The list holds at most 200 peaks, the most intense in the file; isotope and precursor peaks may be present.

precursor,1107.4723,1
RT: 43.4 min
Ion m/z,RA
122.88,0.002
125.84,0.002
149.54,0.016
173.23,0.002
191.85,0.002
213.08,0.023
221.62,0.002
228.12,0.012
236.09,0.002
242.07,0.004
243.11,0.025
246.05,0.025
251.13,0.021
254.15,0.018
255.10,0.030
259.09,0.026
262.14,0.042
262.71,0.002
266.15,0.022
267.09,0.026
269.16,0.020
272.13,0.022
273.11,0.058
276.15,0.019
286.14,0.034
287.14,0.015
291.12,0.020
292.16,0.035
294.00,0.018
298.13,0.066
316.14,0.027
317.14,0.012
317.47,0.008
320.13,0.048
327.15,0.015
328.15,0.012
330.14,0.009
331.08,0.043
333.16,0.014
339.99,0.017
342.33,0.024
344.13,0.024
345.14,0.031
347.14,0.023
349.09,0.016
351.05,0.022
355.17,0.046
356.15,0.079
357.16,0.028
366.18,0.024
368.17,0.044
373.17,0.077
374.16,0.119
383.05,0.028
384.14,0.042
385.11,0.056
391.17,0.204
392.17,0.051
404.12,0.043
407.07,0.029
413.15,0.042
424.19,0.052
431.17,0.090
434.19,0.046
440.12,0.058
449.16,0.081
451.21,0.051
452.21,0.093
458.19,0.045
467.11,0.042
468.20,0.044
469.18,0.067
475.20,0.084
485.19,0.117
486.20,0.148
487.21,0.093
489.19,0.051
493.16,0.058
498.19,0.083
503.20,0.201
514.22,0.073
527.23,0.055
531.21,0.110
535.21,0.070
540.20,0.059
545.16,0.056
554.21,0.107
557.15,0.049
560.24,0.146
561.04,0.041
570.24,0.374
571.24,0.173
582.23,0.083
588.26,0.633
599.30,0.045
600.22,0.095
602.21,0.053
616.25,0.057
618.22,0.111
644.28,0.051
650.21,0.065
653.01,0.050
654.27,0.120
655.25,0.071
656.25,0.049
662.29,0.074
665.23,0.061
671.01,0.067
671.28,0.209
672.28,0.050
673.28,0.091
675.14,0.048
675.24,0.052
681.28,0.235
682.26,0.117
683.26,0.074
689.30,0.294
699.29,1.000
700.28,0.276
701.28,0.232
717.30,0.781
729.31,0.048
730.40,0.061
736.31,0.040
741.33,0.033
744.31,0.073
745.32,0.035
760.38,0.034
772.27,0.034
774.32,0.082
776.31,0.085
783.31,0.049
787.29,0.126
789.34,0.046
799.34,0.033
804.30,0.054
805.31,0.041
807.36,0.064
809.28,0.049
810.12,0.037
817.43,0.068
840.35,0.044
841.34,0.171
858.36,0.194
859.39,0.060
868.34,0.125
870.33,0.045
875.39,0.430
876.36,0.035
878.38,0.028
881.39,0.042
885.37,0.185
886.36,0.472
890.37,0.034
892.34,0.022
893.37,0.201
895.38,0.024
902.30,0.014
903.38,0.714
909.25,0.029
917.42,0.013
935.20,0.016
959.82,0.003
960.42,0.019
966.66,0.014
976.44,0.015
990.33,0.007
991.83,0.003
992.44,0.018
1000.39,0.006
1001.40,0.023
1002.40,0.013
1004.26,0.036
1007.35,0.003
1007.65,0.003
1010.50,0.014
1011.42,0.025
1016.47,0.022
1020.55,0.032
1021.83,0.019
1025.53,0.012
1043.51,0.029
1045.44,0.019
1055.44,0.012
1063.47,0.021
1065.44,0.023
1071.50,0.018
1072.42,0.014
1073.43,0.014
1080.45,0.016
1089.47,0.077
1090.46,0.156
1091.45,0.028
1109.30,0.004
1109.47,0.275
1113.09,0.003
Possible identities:
1. DVTGNTEWW (99%)
Modified residues: none | Elemental formula: C50H66N12O17 | Precursor mass error: -1.7 ppm | Matched intensity: 43% | Bonds covered: 6 of 8 | Protein: Dynamin-binding protein (DNMBP, Q6XZF7) | Residues the ladder does not order: T3-G4, N5-T6
Fragment annotation: {"391.17": "y2", "893.37": "y7", "992.44": "y8", "373.17": "b4", "588.26": "b6", "717.30": "b7", "903.38": "b8", "774.32": "y6-H2O", "876.36": "y7-NH3", "570.24": "b6-H2O", "571.24": "b6-NH3", "699.29": "b7-H2O", "700.28": "b7-NH3", "885.37": "b8-H2O", "886.36": "b8-NH3", "689.30": "a7", "875.39": "a8", "1089.47": "precursor-H2O", "345.14": "internal NTE", "374.16": "internal TGNT", "701.28": "b7-NH3 isotope"}

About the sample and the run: Sample: Homo sapiens. Recorded for this sample: material: pleural effusion cells; clinical group: epithelioid malignant pleural mesothelioma; extract: HLA class I peptides (W6/32 immunoprecipitation). Measurement was carried out with no protease digestion. The instrument in this experiment was Bruker Daltonics timsTOF series.